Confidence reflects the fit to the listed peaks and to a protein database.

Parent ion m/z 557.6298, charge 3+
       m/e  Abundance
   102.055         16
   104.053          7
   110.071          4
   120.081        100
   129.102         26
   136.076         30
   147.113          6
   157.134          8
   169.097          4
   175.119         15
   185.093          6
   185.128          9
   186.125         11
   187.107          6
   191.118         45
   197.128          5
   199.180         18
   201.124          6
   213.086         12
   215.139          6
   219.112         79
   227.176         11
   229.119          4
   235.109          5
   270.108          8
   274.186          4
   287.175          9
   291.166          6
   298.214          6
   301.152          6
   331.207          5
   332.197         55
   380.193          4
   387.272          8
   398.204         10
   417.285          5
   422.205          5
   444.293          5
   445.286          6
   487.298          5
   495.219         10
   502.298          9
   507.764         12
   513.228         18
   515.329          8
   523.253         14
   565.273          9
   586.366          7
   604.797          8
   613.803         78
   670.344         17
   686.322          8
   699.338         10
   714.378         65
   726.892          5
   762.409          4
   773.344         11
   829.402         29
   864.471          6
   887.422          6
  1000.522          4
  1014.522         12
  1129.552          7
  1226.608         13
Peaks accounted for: 175.119: y1 | 274.186: y2 | 387.272: y3 | 502.298: y4 | 829.402: y7 | 1014.522: y9 | 507.764: y9 2+ | 1129.552: y10 | 565.273: y10 2+ | 1226.608: y11 | 613.803: y11 2+ | 670.344: y12 2+ | 726.892: y13 2+ | 762.409: y14 2+ | 219.112: b2 | 332.197: b3 | 445.286: b4 | 714.378: b7 | 699.338: b13 2+ | 604.797: y11-H2O 2+ | 191.118: a2 | 417.285: a4 | 157.134: internal AL-CO | 185.093: internal PD-CO | 185.128: internal AL | 186.125: internal GK | 199.180: internal LL-CO | 201.124: internal DL-CO | 213.086: internal PD | 227.176: internal LL | 229.119: internal DL | 270.108: internal PDG | 298.214: internal ALL | 301.152: internal DGK | 398.204: internal PDGK | 513.228: internal PDGKD | 120.081: F immonium
Peptide: FALLPDGKDPDDLVR
Estimated confidence: confident, 99%
Close rivals: -
Mods: none | Precursor error: +0.0 ppm | Intensity explained: 76% | Observed mass: 1669.868 Da | Stretches of unproven order: D9-D11
Likely interfering peptide: MPLIEDAESYTMSGK (3+, m/z 557.92): 147.113: y1 | 291.166: y3 | 422.205: y4 | 523.253: y5 | 773.344: y7

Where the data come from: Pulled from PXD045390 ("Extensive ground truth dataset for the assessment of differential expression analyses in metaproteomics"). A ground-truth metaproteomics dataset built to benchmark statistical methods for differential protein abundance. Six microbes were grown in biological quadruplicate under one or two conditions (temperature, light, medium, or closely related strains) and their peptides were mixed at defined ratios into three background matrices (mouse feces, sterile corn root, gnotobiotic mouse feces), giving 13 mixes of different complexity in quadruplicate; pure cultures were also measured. Digest: trypsin. Acquired on Orbitrap Exploris 480 with HCD.